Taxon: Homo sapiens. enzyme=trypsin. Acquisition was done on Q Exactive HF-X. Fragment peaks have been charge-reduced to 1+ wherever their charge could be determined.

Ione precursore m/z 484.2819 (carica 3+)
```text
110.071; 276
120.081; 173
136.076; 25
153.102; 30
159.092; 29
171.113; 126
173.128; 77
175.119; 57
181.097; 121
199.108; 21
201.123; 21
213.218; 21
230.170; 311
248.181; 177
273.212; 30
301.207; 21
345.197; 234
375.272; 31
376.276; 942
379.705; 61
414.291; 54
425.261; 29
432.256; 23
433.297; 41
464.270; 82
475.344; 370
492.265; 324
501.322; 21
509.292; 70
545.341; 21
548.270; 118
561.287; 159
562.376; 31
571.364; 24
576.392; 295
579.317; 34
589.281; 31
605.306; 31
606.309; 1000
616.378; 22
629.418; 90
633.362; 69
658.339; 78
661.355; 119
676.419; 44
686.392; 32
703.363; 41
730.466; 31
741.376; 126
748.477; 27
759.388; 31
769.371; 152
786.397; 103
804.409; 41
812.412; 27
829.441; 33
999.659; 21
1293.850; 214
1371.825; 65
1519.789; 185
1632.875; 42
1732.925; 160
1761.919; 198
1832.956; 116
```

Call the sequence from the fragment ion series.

The precursor sits at m/z 484.2819 with charge 3+, so the neutral mass is 1449.824 Da.

y ladder from the C-terminus, baseline water + proton = 19.018:
y1 376.276: +357.258 = K(+229.16)
y2 475.344: +99.068 = V
y3 576.392: +101.048 = T
y5 748.477: +172.085 = possibly A + T
Difference between MH+ and the last y ion: 702.35 = an unassigned stretch

b ladder, starting at 1.007 for a proton, read from the N-terminus:
b1 345.197: +344.190 = D with the terminal +229.16
b2 492.265: +147.068 = F
b3 606.309: +114.044 = N
b4 703.363: +97.054 = P
b5 804.409: +101.046 = T

b 804.409 plus y 576.392 differs from the neutral mass plus two protons by 71.04 = A

Sequence matched: [TMT6plex]-DFNPTATVK[TMT6plex] (theoretical mass 1449.823 Da).

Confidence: 0.99
Peaks accounted for: y1 = 376.276 | y2 = 475.344 | y3 = 576.392 | y5 = 748.477 | b1 = 345.197 | b2 = 492.265 | b3 = 606.309 | b4 = 703.363 | b5 = 804.409 | y4-H2O = 629.418 | y5-H2O = 730.466 | b3-NH3 = 589.281 | b5-H2O = 786.397 | a2 = 464.270 | PT-CO internal = 171.113 | TV-CO internal = 173.128 | PT-H2O internal = 181.097 | PT internal = 199.108 | TV internal = 201.123 | imm. F = 120.081 | whole tag = 230.170